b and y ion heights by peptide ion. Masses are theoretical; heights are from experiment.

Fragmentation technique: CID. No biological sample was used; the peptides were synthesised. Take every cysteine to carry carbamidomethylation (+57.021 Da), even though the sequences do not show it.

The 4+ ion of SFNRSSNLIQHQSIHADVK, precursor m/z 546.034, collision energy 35
	228.134=1 [y6 3+]
	246.181=9 [y2]
	432.245=1 [y4]
	453.725=3 [b8 2+]
	505.252=2 [b4]
	510.267=2 [b9 2+]
	517.773=5 [y9 2+]
	530.618=2 [y14 3+]
	538.278=4 [b14 3+]
	569.304=2 [y5]
	574.296=1 [b10 2+]
	581.802=3 [y10 2+]
	583.964=2 [b15 3+]
	638.344=3 [y11 2+]
	642.826=1 [b11 2+]
	645.986=100 [b17 3+]
	649.677=8 [y17 3+]
	679.316=3 [b6]
	694.886=2 [y12 2+]
	698.699=2 [y18 3+]
	750.371=1 [b13 2+]
	769.420=1 [y7]
	793.359=2 [b7]
	806.913=2 [b14 2+]
	906.443=3 [b8]

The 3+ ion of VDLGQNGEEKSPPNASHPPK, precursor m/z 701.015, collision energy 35
	215.103=1 [b2]
	239.642=1 [y4 2+]
	244.166=4 [y2]
	283.158=1 [y5 2+]
	328.187=4 [b3]
	341.218=27 [y3]
	385.208=3 [b4]
	424.225=7 [y8 2+]
	472.751=53 [y9 2+]
	478.277=1 [y4]
	513.267=6 [b5]
	516.267=7 [y10 2+]
	535.759=3 [b10 2+]
	565.309=7 [y5]
	579.275=6 [b11 2+]
	580.315=11 [y11 2+]
	627.310=9 [b6]
	636.346=9 [y6]
	644.836=10 [y12 2+]
	676.328=3 [b13 2+]
	684.331=13 [b7]
	709.357=3 [y13 2+]
	733.350=1 [b14 2+]
	737.868=13 [y14 2+]
	750.389=6 [y7]
	768.868=3 [b15 2+]
	794.889=47 [y15 2+]
	812.384=3 [b16 2+]
	813.374=4 [b8]
	847.442=34 [y8]
	858.919=10 [y16 2+]
	880.914=50 [b17 2+]
	887.429=100 [y17 2+]
	929.440=3 [b18 2+]
	942.416=6 [b9]
	943.971=41 [y18 2+]
	944.495=89 [y9]
	977.966=3 [b19 2+]
	1001.485=33 [y19 2+]
	1031.527=7 [y10]
	1070.511=6 [b10]
	1157.543=21 [b11]
	1159.622=4 [y11]
	1254.596=1 [b12]

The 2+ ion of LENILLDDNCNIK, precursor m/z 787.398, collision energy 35
	243.134=4 [b2]
	260.197=4 [y2]
	357.177=28 [b3]
	374.240=8 [y3]
	382.174=6 [y6 2+]
	470.261=32 [b4]
	496.229=6 [y8 2+]
	534.270=9 [y4]
	552.771=6 [y9 2+]
	583.345=60 [b5]
	609.313=19 [y10 2+]
	648.313=23 [y5]
	666.335=13 [y11 2+]
	696.429=36 [b6]
	730.856=17 [y12 2+]
	763.340=30 [y6]
	811.456=8 [b7]
	878.367=98 [y7]
	926.483=6 [b8]
	991.451=100 [y8]
	1040.526=6 [b9]
	1104.535=85 [y9]
	1200.557=6 [b10]
	1217.620=6 [y10]
	1314.599=6 [b11]
	1331.662=6 [y11]
	1427.683=19 [b12]

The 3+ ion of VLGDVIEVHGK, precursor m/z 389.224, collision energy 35
	213.160=10 [b2]
	341.193=1 [y3]
	440.262=1 [y4]
	477.256=100 [y9 2+]
	484.277=2 [b5]
	533.798=17 [y10 2+]
	569.304=4 [y5]
	682.388=2 [y6]

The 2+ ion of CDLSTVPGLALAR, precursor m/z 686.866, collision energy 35
	276.065=5 [b2]
	359.240=2 [y3]
	389.149=6 [b3]
	430.277=5 [y4]
	476.181=4 [b4]
	549.338=2 [y11 2+]
	577.229=2 [b5]
	676.297=18 [b6]
	697.436=100 [y7]
	796.504=16 [y8]
	897.552=12 [y9]
	943.455=3 [b9]
	984.584=18 [y10]
	1014.492=2 [b10]
	1097.668=4 [y11]
	1127.577=1 [b11]

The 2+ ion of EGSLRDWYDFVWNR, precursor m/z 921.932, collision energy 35
	475.241=5 [y3]
	543.289=4 [b5]
	561.746=4 [b9 2+]
	574.310=3 [y4]
	658.315=18 [b6]
	721.378=100 [y5]
	777.854=1 [b12 2+]
	785.383=2 [y11 2+]
	828.900=3 [y12 2+]
	836.405=7 [y6]
	844.395=2 [b7]
	857.410=62 [y13 2+]
	999.468=6 [y7]
	1007.458=3 [b8]
	1122.485=77 [b9]
	1185.548=27 [y8]
	1269.553=4 [b10]
	1300.575=9 [y9]
	1368.622=8 [b11]
	1554.701=2 [b12]
	1668.744=3 [b13]